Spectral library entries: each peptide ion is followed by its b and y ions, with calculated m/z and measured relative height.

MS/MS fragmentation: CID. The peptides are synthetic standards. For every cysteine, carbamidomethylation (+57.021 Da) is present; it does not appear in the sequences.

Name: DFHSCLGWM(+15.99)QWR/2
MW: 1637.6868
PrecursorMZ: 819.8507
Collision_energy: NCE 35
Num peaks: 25
263.103 3 b2
361.198 52 y2
380.658 2 b6++
400.162 186 b3
409.169 3 b7++
440.200 4 y6++
487.194 98 b4
489.257 93 y3
502.208 5 b8++
620.273 22 y9++
636.292 178 y4
647.224 175 b5
688.803 999 y10++
760.308 282 b6
762.337 699 y11++
822.372 8 y5
879.393 527 y6
992.477 199 y7
1003.409 144 b8
1150.444 67 b9
1152.508 264 y8
1239.540 492 y9
1278.503 53 b10
1376.599 12 y10
1464.582 60 b11

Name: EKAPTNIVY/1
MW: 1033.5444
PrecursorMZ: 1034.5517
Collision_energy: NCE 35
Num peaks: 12
329.182 28 b3
394.234 12 y3
426.235 443 b4
508.277 166 y4
527.282 24 b5
609.324 30 y5
641.325 102 b6
706.377 832 y6
754.409 572 b7
777.414 519 y7
853.478 999 b8
905.509 122 y8

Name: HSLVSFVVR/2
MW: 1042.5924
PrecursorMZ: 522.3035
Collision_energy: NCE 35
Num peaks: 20
175.119 50 y1
219.129 44 b4++
225.098 455 b2
260.666 4 y4++
274.187 26 y2
304.182 3 y5++
336.179 4 b6++
338.182 110 b3
373.256 25 y3
385.713 7 b7++
410.258 9 y7++
435.248 1 b8++
437.251 184 b4
607.356 431 y5
671.351 22 b6
706.425 524 y6
770.420 47 b7
819.509 999 y7
869.488 71 b8
906.541 762 y8

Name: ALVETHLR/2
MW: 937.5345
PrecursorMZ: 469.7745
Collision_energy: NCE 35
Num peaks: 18
175.119 65 y1
185.128 216 b2
263.658 25 y4++
284.197 87 b3
288.203 92 y2
326.177 1 b6++
328.180 22 y5++
377.714 999 y6++
413.239 53 b4
425.262 162 y3
434.256 186 y7++
514.287 20 b5
526.310 358 y4
651.346 47 b6
655.352 645 y5
754.421 561 y6
764.430 79 b7
867.505 4 y7

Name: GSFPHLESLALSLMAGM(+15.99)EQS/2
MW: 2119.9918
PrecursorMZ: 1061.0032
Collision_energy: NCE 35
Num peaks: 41
363.151 23 y3
389.182 2 b4
510.186 38 y4
520.264 6 b10++
526.241 12 b5
567.208 179 y5
576.806 10 b11++
620.322 83 b12++
638.245 347 y6
639.325 117 b6
676.864 10 b13++
742.384 15 b14++
768.367 145 b7
769.286 565 y7
806.414 14 b16++
855.400 62 b8
879.931 38 b17++
882.370 311 y8
915.442 386 y17++
944.453 140 b18++
968.484 381 b9
969.402 901 y9
988.976 297 y18++
1008.482 684 b19++
1032.492 32 y19++
1039.521 442 b10
1082.486 250 y10
1152.605 999 b11
1153.523 766 y11
1239.637 374 b12
1266.607 56 y12
1352.721 495 b13
1353.639 374 y13
1482.682 46 y14
1483.761 809 b14
1554.798 724 b15
1595.766 20 y15
1611.820 97 b16
1732.824 7 y16
1758.855 104 b17
1887.898 38 b18

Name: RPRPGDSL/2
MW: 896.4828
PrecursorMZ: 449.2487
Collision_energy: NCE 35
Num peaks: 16
132.102 4 y1
219.134 16 y2
254.161 93 b2
282.672 13 b5++
334.161 2 y3
340.185 999 b6++
371.198 22 y7++
383.701 138 b7++
391.182 1 y4
410.262 47 b3
488.235 75 y5
507.315 1 b4
564.336 2 b5
644.336 74 y6
679.363 1 b6
741.389 96 y7

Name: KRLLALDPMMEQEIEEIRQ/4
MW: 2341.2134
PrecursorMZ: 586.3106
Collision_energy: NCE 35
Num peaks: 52
171.129 1 b4+++
208.634 2 y3++
256.189 4 b4++
273.156 4 y4++
285.203 4 b2
291.708 1 b5++
303.178 129 y2
303.196 129 b8+++
337.677 51 y5++
348.250 5 b6++
390.556 7 b10+++
394.219 70 y6++
398.287 6 b3
405.763 55 b7++
416.262 117 y3
433.570 32 b11+++
454.290 7 b8++
458.740 19 y7++
476.256 52 b12+++
511.371 14 b4
519.810 427 b9++
522.770 31 y8++
545.304 198 y4
556.965 231 b14+++
587.291 1 y9++
599.979 74 b15+++
642.994 68 b16+++
649.852 103 b11++
652.811 12 y10++
674.347 468 y5
695.493 17 b6
713.881 185 b12++
718.331 7 y11++
766.858 11 y12++
778.402 999 b13++
787.431 90 y6
810.520 32 b7
824.371 4 y13++
834.944 232 b14++
899.466 78 b15++
907.572 4 b8
916.432 31 y15++
916.473 31 y7
963.987 138 b16++
1020.529 4 b17++
1029.516 1 y17++
1038.613 1 b9
1044.532 4 y8
1098.579 1 b18++
1107.567 1 y18++
1169.653 1 b10
1298.696 1 b11

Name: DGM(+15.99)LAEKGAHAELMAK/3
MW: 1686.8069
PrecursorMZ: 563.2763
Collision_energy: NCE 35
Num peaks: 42
173.056 31 b2
175.099 32 y3++
218.150 35 y2
296.162 11 y5++
320.091 210 b3
331.681 19 y6++
349.190 45 y3
381.179 44 b7++
400.210 150 y7++
409.689 32 b8++
433.175 93 b4
435.729 64 y8++
445.208 44 b9++
462.274 182 y4
464.239 140 y9++
504.212 462 b5
513.737 210 b10++
528.287 507 y10++
549.256 158 b11++
591.317 111 y5
592.808 226 y11++
613.777 153 b12++
628.327 491 y12++
633.255 74 b6
662.354 321 y6
670.319 150 b13++
684.869 999 y13++
735.839 101 b14++
758.387 72 y14++
761.350 50 b7
771.358 237 b15++
786.897 80 y15++
799.413 98 y7
818.371 35 b8
870.450 13 y8
889.408 66 b9
927.472 44 y9
1026.467 4 b10
1055.567 6 y10
1097.504 2 b11
1184.609 1 y11
1339.631 1 b13

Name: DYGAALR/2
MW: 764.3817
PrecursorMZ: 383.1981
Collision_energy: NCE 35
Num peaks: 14
175.119 23 y1
215.642 1 y4++
244.153 2 y5++
279.098 443 b2
288.203 51 y2
325.685 26 y6++
336.119 71 b3
359.240 210 y3
407.156 117 b4
430.277 91 y4
478.193 27 b5
487.299 999 y5
591.277 13 b6
650.362 1 y6

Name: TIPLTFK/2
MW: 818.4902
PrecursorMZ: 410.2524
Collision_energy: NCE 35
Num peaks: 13
147.113 1 y1
215.139 382 b2
294.181 1 y2
303.186 133 y5++
312.192 1 b3
359.729 1 y6++
395.229 2 y3
425.276 1 b4
508.313 2 y4
526.324 1 b5
605.366 999 y5
673.392 1 b6
718.450 1 y6

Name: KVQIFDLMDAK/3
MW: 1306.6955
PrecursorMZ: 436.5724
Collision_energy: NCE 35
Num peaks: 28
147.113 58 y1
167.092 3 y3++
218.150 116 y2
228.171 90 b2
232.612 92 y4++
235.160 37 b4++
289.154 288 y5++
308.694 627 b5++
333.177 331 y3
346.668 246 y6++
356.229 242 b3
366.208 223 b6++
420.202 430 y7++
422.750 519 b7++
464.217 834 y4
469.313 999 b4
476.744 198 y8++
488.270 138 b8++
540.773 120 y9++
545.784 110 b9++
577.301 393 y5
581.302 45 b10++
616.382 182 b5
692.328 839 y6
731.409 413 b6
839.397 43 y7
844.493 80 b7
1090.560 4 b9

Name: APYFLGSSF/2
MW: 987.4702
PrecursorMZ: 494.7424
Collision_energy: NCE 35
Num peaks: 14
166.086 563 y1
169.097 21 b2
253.118 391 y2
332.160 31 b3
340.150 70 y3
397.172 747 y4
479.229 650 b4
510.256 487 y5
592.313 999 b5
649.334 129 b6
657.324 72 y6
736.366 413 b7
820.388 4 y7
823.398 973 b8